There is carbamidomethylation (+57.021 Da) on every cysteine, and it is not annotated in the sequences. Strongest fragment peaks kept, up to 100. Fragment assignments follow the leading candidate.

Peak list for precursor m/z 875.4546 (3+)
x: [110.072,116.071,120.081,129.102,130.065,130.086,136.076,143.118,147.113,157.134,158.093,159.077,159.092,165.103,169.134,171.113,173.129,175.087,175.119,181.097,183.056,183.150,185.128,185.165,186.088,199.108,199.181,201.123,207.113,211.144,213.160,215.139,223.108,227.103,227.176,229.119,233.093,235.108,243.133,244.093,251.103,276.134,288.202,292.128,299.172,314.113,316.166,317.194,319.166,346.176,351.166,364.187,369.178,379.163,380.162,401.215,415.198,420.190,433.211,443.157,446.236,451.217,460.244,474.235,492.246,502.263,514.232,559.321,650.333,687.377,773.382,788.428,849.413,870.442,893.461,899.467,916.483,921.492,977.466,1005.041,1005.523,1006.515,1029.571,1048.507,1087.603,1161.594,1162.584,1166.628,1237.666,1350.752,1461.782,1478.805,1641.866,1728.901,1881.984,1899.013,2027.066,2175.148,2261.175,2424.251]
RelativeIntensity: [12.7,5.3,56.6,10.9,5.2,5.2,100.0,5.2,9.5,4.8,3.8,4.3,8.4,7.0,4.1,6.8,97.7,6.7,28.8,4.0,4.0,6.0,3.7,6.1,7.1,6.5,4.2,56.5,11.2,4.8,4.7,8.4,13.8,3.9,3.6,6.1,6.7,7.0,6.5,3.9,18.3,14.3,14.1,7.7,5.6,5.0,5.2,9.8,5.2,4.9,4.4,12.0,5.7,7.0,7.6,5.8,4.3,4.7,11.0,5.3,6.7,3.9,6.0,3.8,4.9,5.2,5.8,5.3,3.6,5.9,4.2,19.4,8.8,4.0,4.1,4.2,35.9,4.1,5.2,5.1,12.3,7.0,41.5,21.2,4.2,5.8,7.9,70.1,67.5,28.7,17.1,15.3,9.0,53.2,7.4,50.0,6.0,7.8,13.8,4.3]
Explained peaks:
m/z 136.076: Imm-Y
m/z 173.129: a2
m/z 1166.628: y10
m/z 1237.666: y11
m/z 120.081: Imm-F
m/z 201.123: b2
m/z 1728.901: y15
m/z 1899.013: y17
m/z 1029.571: y9
m/z 916.483: y8
m/z 175.119: y1
m/z 1350.752: y12
m/z 788.428: y7
m/z 251.103: internal YS
m/z 1461.782: y13-NH3
m/z 1478.805: y13
m/z 276.134: internal FQ
m/z 2261.175: y20
m/z 223.108: internal YS-CO
m/z 110.072: Imm-H
m/z 1005.523: y18-NH3²⁺
m/z 364.187: b3
m/z 207.113: internal SF-CO
m/z 433.211: b4-H2O
m/z 317.194: y3
m/z 1641.866: y14
m/z 215.139: internal LE-CO
m/z 292.128: internal YQ
m/z 1881.984: y17-NH3
m/z 186.088: internal QG
m/z 379.163: internal SYQ
m/z 235.108: internal SF
m/z 171.113: internal GI
m/z 233.093: internal YS-H2O
m/z 446.236: y4
m/z 243.133: internal LE
m/z 2027.066: y18
m/z 687.377: y6
m/z 299.172: internal QGI
m/z 559.321: y5
m/z 143.118: internal GI-CO
m/z 1005.041: y18-H2O²⁺
m/z 346.176: b3-H2O
m/z 492.246: internal ISYQ
m/z 157.134: internal IA-CO
m/z 420.190: internal SFQG
m/z 2424.251: y21
m/z 899.467: y8-NH3
m/z 921.492: y16²⁺
m/z 451.217: b4
m/z 158.093: y1-NH3
m/z 185.128: internal IA
Peptide: SIYSFQGISYQIAHLQTQLEAAR
Assignment confidence: 99%
Molecular formula: C118H182N32O36; Bonds covered: 20 of 22; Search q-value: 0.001; Taxon: Spodoptera frugiperda; Measured neutral mass: 2623.342 Da; Order not shown by the fragments: S1-I2

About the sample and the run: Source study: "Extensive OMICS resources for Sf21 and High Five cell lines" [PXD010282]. Organisms in this study: Spodoptera frugiperda and Trichoplusia ni. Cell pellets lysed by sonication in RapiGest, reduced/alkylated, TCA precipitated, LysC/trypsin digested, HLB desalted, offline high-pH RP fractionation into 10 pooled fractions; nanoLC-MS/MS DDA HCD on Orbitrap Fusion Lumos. Experimental condition: strain: Sf21; material: cells; extract: tryptic peptides, high pH reversed-phase prefractionated; method: MaxQuant Andromeda peak list, HCD FTMS. Proteins were subjected to digestion with trypsin. The peak lists were processed by MaxQuant, which moves fragments of known charge to their 1+ m/z.